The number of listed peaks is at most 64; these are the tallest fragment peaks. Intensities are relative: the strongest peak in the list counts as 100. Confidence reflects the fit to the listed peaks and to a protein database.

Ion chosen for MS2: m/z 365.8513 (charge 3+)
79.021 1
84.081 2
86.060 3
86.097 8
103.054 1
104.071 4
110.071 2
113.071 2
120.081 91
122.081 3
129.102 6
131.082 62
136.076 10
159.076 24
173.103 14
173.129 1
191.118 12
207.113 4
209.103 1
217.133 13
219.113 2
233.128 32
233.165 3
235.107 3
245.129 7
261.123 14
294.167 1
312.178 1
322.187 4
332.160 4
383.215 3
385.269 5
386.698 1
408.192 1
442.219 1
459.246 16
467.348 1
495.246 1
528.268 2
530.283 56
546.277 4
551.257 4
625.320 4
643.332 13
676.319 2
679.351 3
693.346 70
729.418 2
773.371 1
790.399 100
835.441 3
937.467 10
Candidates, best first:
1. SAFPYAHRF [99%]
Mods: none; Molecular formula: C53H70N14O12; Precursor error: +2.1 ppm; Bonds covered: 6 of 8; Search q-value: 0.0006; Taxon: Homo sapiens; Precursor neutral mass: 1094.532 Da; Order taken from the database: S1-A2, R8-F9
What each peak is: 110.071 -> imm. H; 120.081 -> imm. F; 131.082 -> a2; 136.076 -> imm. Y; 159.076 -> b2; 191.118 -> AF-CO internal; 207.113 -> YA-CO internal; 209.103 -> AH internal; 217.133 -> FP-CO internal; 219.113 -> AF internal; 233.128 -> PY-CO internal; 235.107 -> YA internal; 245.129 -> FP internal; 261.123 -> PY internal; 294.167 -> HR internal; 322.187 -> y2; 332.160 -> PYA internal; 408.192 -> FPY internal; 442.219 -> y3-NH3; 459.246 -> y3; 528.268 -> YAHR internal; 530.283 -> y4; 625.320 -> PYAHR internal; 676.319 -> y5-NH3; 693.346 -> y5; 773.371 -> y6-NH3; 790.399 -> y6; 937.467 -> y7

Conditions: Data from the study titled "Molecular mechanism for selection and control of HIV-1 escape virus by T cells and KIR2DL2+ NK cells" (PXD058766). The study covers Homo sapiens and Human immunodeficiency virus 1. Sample details: strain: CD4.221-C*12:02; material: B lymphoblastoid cells; treatment: HIV-1 NL4-3 PolV472A infection; genotype: virus Pol V472A mutant; time: 3 days post infection; extract: HLA class I peptides (W6/32 immunoprecipitation); fraction: odd fraction pool. Data were acquired on peptides that had not been treated with a protease. Source instrument: Q Exactive HF.